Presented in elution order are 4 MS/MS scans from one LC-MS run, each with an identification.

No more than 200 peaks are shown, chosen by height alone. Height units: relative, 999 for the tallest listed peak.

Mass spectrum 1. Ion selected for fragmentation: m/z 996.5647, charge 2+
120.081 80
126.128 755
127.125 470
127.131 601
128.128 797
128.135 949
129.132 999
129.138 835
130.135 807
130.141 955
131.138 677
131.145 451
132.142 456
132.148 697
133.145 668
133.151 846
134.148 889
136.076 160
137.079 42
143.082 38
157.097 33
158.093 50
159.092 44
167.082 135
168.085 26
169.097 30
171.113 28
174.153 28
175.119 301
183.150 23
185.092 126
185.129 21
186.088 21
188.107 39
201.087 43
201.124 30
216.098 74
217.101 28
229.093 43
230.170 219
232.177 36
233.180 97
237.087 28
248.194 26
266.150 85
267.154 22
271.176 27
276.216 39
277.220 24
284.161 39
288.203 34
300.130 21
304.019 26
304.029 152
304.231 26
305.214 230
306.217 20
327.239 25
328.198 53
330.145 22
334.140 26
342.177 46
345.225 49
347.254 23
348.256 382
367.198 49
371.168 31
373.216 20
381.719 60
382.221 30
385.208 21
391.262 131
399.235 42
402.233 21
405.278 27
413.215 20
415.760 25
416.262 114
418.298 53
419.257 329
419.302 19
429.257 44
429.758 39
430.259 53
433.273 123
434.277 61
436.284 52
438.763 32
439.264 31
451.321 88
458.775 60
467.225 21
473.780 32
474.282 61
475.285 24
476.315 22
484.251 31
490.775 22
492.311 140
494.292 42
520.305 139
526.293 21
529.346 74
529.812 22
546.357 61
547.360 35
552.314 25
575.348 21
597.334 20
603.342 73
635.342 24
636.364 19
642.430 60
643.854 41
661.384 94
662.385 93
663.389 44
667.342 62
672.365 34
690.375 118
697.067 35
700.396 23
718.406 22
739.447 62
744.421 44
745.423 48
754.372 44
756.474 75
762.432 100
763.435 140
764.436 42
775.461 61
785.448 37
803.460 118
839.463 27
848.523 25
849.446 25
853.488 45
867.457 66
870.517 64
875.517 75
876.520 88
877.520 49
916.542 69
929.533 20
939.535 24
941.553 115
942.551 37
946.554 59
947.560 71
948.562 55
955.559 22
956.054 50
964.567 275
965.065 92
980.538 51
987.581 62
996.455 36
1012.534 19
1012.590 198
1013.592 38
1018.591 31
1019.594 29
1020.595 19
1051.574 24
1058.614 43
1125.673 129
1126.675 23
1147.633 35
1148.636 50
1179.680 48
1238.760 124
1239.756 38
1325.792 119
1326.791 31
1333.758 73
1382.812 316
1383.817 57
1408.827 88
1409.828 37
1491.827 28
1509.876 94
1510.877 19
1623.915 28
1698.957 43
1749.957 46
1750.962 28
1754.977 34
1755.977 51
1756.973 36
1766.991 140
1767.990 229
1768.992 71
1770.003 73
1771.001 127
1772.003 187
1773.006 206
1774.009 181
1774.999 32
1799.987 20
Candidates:
#1 [+304.2071]-NTM[+15.9949]SLLAANNLLAGLR [99%]
Chemical formula: C79[13C]7H151N23[15N]2O26S; Precursor error: -0.5 ppm; Share of listed intensity explained: 69%; Backbone bonds with an ion: 15 of 15; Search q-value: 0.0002; Precursor neutral mass: 1991.115 Da; Residues whose order the peaks leave open: none
Peak annotations:
129.13  reporter ion
130.14  reporter ion
128.14  reporter ion
134.15  reporter ion
133.15  reporter ion
129.14  reporter ion
130.14  reporter ion
128.13  reporter ion
126.13  reporter ion
132.15  reporter ion
131.14  reporter ion
133.15  reporter ion
127.13  reporter ion
127.13  reporter ion
132.14  reporter ion
131.15  reporter ion
419.26  b(1)
175.12  y(1)
964.57  p-CH4SO++
305.21  cleaved tag
1012.59  y(10)
492.31  a(2)
520.31  b(2)
391.26  a(1)
1125.67  y(11)
1238.76  y(12)
1325.79  y(13)
803.46  b(5)-CH4SO
690.38  b(4)-CH4SO
941.55  y(9)
416.26  y(4)
1509.88  y(15)-CH4SO
965.07  p-CH4SO++ 13C
1408.83  y(14)-CH4SO
756.47  y(7)
529.35  y(5)
603.34  b(3)-CH4SO
916.54  b(6)-CH4SO
867.46  b(5)
870.52  y(8)
987.58  b(7)-CH4SO
667.34  b(3)
739.45  y(7)-NH3
642.43  y(6)
328.20  y(3)-NH3
980.54  b(6)
158.09  y(1)-NH3
345.23  y(3)
342.18  int(NNL)
853.49  y(8)-NH3
754.37  b(4)
1058.61  b(8)-CH4SO
399.24  y(4)-NH3
1239.76  y(12) 13C
1013.59  y(10) 13C
942.55  y(9) 13C
1409.83  y(14)-CH4SO 13C
288.20  y(2)
371.17  int(AANN)
1326.79  y(13) 13C
271.18  y(2)-NH3
839.46  a(5)
849.45  b(5)-H2O
1051.57  b(7)
1126.68  y(11) 13C
300.13  int(ANN)
413.22  int(ANNL)
306.22  cleaved tag 13C
1799.99  b(15)-H2O
1510.88  y(15)-CH4SO 13C

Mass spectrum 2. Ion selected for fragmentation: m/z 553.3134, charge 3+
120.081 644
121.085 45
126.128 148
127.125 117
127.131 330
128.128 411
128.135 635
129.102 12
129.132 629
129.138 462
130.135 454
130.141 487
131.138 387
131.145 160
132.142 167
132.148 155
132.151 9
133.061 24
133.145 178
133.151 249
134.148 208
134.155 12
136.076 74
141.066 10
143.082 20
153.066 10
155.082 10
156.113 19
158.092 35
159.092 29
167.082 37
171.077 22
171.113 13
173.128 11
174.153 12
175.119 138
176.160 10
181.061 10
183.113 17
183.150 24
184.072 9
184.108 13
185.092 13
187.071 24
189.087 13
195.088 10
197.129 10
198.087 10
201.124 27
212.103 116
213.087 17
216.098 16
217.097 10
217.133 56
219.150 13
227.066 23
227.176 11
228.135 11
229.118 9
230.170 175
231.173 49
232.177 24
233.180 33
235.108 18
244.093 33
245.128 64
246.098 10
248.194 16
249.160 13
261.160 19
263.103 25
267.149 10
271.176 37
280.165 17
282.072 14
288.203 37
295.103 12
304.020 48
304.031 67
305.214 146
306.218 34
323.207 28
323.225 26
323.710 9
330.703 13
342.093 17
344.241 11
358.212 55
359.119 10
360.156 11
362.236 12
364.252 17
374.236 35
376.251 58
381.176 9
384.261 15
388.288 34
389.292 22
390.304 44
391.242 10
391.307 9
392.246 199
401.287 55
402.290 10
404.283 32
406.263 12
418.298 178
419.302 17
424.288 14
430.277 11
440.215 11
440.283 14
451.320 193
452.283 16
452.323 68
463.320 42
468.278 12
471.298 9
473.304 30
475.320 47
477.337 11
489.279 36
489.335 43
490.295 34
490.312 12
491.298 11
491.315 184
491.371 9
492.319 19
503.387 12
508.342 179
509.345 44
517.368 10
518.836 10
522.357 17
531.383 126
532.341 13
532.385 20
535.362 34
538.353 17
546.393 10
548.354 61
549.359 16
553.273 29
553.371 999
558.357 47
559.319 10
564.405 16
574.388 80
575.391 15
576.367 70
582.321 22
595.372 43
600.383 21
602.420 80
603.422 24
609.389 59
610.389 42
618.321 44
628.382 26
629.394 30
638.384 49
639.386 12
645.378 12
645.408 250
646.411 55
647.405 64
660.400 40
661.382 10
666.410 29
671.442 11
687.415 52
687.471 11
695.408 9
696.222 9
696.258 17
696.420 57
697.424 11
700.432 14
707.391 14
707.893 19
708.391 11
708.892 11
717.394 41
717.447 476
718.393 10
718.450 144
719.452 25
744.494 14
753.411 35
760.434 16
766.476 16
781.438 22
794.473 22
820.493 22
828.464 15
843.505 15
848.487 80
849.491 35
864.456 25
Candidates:
#1 [+304.2071]-ALSAFFVENSLR [99%]
Chemical formula: C70[13C]7H121N17[15N]2O21; Precursor error: +1.4 ppm; Share of listed intensity explained: 51%; Backbone bonds with an ion: 10 of 11; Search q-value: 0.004; Precursor neutral mass: 1656.918 Da; Residues whose order the peaks leave open: N9-S10
Peak annotations:
120.08  imm F
128.14  reporter ion
129.13  reporter ion
130.14  reporter ion
129.14  reporter ion
130.14  reporter ion
128.13  reporter ion
131.14  reporter ion
127.13  reporter ion
133.15  reporter ion
134.15  reporter ion
133.15  reporter ion
132.14  reporter ion
131.15  reporter ion
132.15  reporter ion
126.13  reporter ion
305.21  cleaved tag
175.12  y(1)
127.13  reporter ion
576.37  b(3)
647.41  b(4)
376.25  b(1)
358.21  y(3)-NH3
558.36  b(3)-H2O
121.09  imm F 13C
618.32  y(5)
489.34  b(2)
717.39  y(6)
288.20  y(2)
271.18  y(2)-NH3
489.28  y(4)
158.09  y(1)-NH3
306.22  cleaved tag 13C
629.39  b(4)-H2O
864.46  y(7)
794.47  b(5)
766.48  a(5)
134.16  reporter ion
718.39  y(6) 13C
132.15  reporter ion

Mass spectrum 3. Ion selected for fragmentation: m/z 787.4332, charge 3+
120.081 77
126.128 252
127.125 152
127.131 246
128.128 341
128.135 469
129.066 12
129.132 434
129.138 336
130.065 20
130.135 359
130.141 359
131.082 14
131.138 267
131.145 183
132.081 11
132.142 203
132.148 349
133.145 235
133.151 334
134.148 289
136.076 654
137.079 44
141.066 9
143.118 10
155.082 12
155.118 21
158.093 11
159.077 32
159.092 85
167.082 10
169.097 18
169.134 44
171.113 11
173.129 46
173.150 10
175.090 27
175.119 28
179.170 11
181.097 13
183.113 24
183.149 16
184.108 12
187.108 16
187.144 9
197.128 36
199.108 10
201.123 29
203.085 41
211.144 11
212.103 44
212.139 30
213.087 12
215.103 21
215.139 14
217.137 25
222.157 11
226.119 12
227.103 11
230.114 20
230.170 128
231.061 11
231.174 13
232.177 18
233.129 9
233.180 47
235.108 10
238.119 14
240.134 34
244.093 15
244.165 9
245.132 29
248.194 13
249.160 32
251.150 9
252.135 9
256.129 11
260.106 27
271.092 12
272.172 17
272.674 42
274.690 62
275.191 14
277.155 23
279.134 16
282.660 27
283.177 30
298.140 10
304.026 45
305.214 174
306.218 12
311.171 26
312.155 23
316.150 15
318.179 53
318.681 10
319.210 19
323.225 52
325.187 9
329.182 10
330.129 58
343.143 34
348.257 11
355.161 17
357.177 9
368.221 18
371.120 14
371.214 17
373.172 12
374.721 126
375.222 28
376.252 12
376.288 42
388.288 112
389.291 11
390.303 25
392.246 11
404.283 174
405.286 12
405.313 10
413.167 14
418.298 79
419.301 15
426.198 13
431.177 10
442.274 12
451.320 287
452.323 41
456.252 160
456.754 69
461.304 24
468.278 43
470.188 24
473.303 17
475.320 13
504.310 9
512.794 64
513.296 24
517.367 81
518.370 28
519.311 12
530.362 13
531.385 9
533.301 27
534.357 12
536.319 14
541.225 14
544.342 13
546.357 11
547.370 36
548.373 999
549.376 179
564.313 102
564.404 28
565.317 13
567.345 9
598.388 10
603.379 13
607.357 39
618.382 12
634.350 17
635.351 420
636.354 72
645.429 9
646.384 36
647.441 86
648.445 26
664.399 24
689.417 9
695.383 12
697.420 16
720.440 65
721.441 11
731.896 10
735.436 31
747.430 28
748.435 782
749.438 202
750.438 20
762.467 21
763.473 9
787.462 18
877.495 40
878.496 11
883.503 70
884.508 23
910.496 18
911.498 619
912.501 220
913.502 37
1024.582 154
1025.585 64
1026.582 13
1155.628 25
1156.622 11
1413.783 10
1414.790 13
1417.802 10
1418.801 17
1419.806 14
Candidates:
#1 [+304.2071]-VC[+57.0215]ALYIMAGTVDDVPK[+304.2071] [99%]
Chemical formula: C93[13C]14H176N20[15N]4O30S2; Precursor error: +0.0 ppm; Share of listed intensity explained: 80%; Backbone bonds with an ion: 12 of 15; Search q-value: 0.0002; Precursor neutral mass: 2359.278 Da; Residues whose order the peaks leave open: A8-V11
Peak annotations:
548.37  y(2)
748.44  b(4)
136.08  imm Y
911.50  b(5)
128.14  reporter ion
129.13  reporter ion
635.35  b(3)
130.14  reporter ion
130.14  reporter ion
132.15  reporter ion
128.13  reporter ion
129.14  reporter ion
133.15  reporter ion
134.15  reporter ion
451.32  y(1)
131.14  reporter ion
126.13  reporter ion
127.13  reporter ion
133.15  reporter ion
912.50  b(5) 13C
132.14  reporter ion
749.44  b(4) 13C
131.15  reporter ion
549.38  y(2) 13C
305.21  cleaved tag
404.28  b(1)
1024.58  b(6)
127.13  reporter ion
564.31  b(2)
647.44  y(3)
636.35  b(3) 13C
883.50  a(5)
720.44  a(4)
1025.59  b(6) 13C
274.69  y(2)++
330.13  int(VDD)
173.13  int(TV-CO)
137.08  imm Y 13C
212.10  int(AGT-H2O)
169.13  int(VP-CO)
376.29  a(1)
203.09  int(MA)
452.32  y(1) 13C
877.50  y(5)
607.36  a(3)
913.50  b(5) 13C2
197.13  int(VP)
249.16  int(LY-CO)
159.08  int(GT)
201.12  int(TV)
245.13  int(IM)
260.11  int(MAG)
175.09  int(MA-CO)
648.45  y(3) 13C
217.14  int(IM-CO)
1155.63  b(7)
183.11  int(TV-H2O)
277.16  int(LY)
884.51  a(5) 13C
312.16  int(DVP)
762.47  y(4)
215.10  int(VD)
230.11  int(AGT)
750.44  b(4) 13C2
187.11  int(VD-CO)
316.15  int(TVD)
131.08  int(GT-CO)
275.19  y(2)++ 13C
536.32  a(2)
565.32  b(2) 13C
530.36  y(2)-H2O
1026.58  b(6) 13C2
306.22  cleaved tag 13C
405.29  b(1) 13C
373.17  int(GTVD)
129.07  int(AG)
878.50  y(5) 13C
1156.62  b(7) 13C
721.44  a(4) 13C
231.06  int(DD)
431.18  int(TVDD)
298.14  int(TVD-H2O)
329.18  int(AGTV)
141.07  int(GT-H2O)
763.47  y(4) 13C

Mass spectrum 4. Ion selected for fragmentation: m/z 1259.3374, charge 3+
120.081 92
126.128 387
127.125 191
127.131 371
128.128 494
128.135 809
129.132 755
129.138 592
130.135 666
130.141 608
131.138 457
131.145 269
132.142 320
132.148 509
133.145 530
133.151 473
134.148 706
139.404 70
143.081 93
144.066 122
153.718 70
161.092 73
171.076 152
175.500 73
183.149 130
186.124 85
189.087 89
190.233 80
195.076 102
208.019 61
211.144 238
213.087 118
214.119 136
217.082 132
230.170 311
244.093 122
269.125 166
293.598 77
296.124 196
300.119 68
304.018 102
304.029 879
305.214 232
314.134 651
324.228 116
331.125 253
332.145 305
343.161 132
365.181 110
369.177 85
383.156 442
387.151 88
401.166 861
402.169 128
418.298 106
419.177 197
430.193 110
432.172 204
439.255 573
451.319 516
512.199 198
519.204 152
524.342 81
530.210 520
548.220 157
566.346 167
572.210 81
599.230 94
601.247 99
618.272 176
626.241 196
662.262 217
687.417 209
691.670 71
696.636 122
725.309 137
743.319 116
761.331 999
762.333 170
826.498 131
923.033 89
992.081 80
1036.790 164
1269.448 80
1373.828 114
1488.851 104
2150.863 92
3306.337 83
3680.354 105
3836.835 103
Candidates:
#1 [+42.0106]-TSTSENVLFGMGNPLLDISAVVDK[+304.2071]DFLDK[+304.2071] [90%]
Chemical formula: C156[13C]14H273N35[15N]4O54S; Precursor error: +0.4 ppm; Share of listed intensity explained: 77%; Backbone bonds with an ion: 12 of 28; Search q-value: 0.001; Precursor neutral mass: 3774.990 Da; Residues whose order the peaks leave open: S2-T3, L8-I18, S19-V22, K24-D25, F26-L27
Peak annotations:
761.33  b(7)
401.17  b(4)-H2O
128.14  reporter ion
129.13  reporter ion
134.15  reporter ion
130.14  reporter ion
314.13  b(3)-H2O
130.14  reporter ion
129.14  reporter ion
439.26  int(PLLD)
133.15  reporter ion
530.21  b(5)-H2O
451.32  y(1)
132.15  reporter ion
128.13  reporter ion
133.15  reporter ion
131.14  reporter ion
126.13  reporter ion
127.13  reporter ion
132.14  reporter ion
332.15  b(3)
131.15  reporter ion
331.13  int(SEN)
211.14  int(PL)
305.21  cleaved tag
662.26  b(6)
687.42  y(6)++
432.17  int(TSEN)
419.18  b(4)
127.13  reporter ion
762.33  b(7) 13C
566.35  y(2)
269.13  int(GNP)
548.22  b(5)
171.08  int(ST-H2O)
214.12  int(NV)
217.08  int(SE)
343.16  int(ENV)
826.50  y(4)
183.15  int(PL-CO)
402.17  b(4)-H2O 13C
244.09  int(EN)
144.07  b(1)
213.09  b(2)-H2O
743.32  b(7)-H2O
324.23  int(PLL)
1373.83  y(6)
430.19  int(SENV)
1488.85  y(7)
120.08  imm F
189.09  int(ST)
923.03  y(11)++
186.12  int(NV-CO)
161.09  int(ST-CO)

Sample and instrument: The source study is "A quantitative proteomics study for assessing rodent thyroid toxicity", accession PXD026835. The sample was obtained from Rattus norvegicus. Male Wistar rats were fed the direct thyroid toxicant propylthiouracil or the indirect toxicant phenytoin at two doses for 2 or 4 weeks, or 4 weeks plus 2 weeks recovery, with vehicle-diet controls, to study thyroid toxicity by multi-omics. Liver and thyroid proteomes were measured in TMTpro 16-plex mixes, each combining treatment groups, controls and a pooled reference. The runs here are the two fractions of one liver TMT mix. Sample conditions: strain: Wistar (RjHan:WI), male; material: liver; fraction: 1. The proteins underwent trypsin digestion. The fragmentation method was HCD, and the measurements were made on Q Exactive HF.